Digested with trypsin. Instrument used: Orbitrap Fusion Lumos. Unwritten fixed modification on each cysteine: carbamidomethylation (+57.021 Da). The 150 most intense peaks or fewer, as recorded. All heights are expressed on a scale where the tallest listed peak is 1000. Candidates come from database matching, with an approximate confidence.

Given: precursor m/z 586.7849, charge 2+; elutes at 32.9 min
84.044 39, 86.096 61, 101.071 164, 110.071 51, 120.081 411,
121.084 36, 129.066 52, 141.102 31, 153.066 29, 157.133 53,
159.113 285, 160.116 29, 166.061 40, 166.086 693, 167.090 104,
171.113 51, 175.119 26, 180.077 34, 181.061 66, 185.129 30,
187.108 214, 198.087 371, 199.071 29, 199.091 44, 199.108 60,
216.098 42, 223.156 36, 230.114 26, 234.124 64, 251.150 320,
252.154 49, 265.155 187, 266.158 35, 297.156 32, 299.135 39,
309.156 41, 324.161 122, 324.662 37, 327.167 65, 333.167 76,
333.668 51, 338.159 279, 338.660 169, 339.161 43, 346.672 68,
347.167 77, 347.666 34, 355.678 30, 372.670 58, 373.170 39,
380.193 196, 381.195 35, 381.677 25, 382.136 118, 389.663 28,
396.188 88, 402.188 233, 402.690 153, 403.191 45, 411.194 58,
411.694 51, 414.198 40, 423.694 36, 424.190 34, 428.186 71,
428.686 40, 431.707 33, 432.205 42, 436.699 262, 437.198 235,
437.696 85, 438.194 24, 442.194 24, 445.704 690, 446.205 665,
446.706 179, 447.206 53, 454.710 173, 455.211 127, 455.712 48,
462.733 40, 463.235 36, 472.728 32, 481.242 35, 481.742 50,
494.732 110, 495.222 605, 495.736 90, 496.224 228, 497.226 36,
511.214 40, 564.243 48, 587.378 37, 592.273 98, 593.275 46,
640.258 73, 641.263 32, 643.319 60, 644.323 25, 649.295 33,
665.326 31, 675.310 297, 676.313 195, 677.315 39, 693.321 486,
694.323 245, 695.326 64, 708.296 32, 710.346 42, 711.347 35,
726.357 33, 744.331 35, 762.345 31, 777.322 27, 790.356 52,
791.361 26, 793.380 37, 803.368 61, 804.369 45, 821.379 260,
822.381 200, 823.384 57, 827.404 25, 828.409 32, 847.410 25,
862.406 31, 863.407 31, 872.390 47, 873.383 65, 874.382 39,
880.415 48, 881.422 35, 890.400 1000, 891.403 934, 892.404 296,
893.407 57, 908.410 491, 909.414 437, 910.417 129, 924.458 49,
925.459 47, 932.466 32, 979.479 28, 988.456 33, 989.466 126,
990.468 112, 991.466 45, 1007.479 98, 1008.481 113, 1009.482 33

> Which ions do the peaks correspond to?
166.086 [y1 +F], 265.155 [y2 +V], 793.380 [y7], 251.150 [b2 +LH], 380.193 [b3 +E], 495.222 [b4 +D], 592.273 [b5 +P], 693.321 [b6 +T], 347.167 [b6++], 821.379 [b7 +Q], 411.194 [b7++], 908.410 [b8 +S], 454.710 [b8++], 1007.479 [b9 +V], 675.310 [b6-H2O], 338.159 [b6-H2O++], 803.368 [b7-H2O], 402.188 [b7-H2O++], 890.400 [b8-H2O], 445.704 [b8-H2O++], 989.466 [b9-H2O], 223.156 [a2], 665.326 [a6], 880.415 [a8], 979.479 [a9], 159.113 [internal SV-CO], 171.113 [internal PT-CO], 187.108 [internal SV], 198.087 [internal QS-H2O], 199.108 [internal PT], 216.098 [internal QS], 230.114 [internal TQ], 309.156 [internal PTQ-H2O], 327.167 [internal PTQ], 382.136 [internal HED], 414.198 [internal PTQS], 442.194 [internal DPTQ], 84.044 [E-H2O immonium], 86.096 [L/I immonium], 101.071 [Q immonium], 110.071 [H immonium], 120.081 [F immonium], 121.084 [F immonium isotope], 160.116 [internal SV-CO isotope], 167.090 [y1 isotope], 199.091 [internal QS-H2O isotope], 252.154 [b2 isotope], 266.158 [y2 isotope], 338.660 [b6-H2O++ isotope], 339.161 [b6-H2O++ 2nd isotope], 347.666 [b6++ isotope], 381.195 [b3 isotope], 402.690 [b7-H2O++ isotope], 403.191 [b7-H2O++ 2nd isotope], 411.694 [b7++ isotope], 446.205 [b8-H2O++ isotope], 446.706 [b8-H2O++ 2nd isotope], 447.206 [b8-H2O++ 3rd isotope], 455.211 [b8++ isotope], 455.712 [b8++ 2nd isotope], 496.224 [b4 isotope], 497.226 [b4 2nd isotope], 593.275 [b5 isotope], 676.313 [b6-H2O isotope], 677.315 [b6-H2O 2nd isotope], 694.323 [b6 isotope], 695.326 [b6 2nd isotope], 804.369 [b7-H2O isotope], 822.381 [b7 isotope], 823.384 [b7 2nd isotope], 881.422 [a8 isotope], 891.403 [b8-H2O isotope], 892.404 [b8-H2O 2nd isotope], 893.407 [b8-H2O 3rd isotope], 909.414 [b8 isotope], 910.417 [b8 2nd isotope], 990.468 [b9-H2O isotope], 991.466 [b9-H2O 2nd isotope], 1008.481 [b9 isotope], 1009.482 [b9 2nd isotope]

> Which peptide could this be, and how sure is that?
LHEDPTQSVF [99%]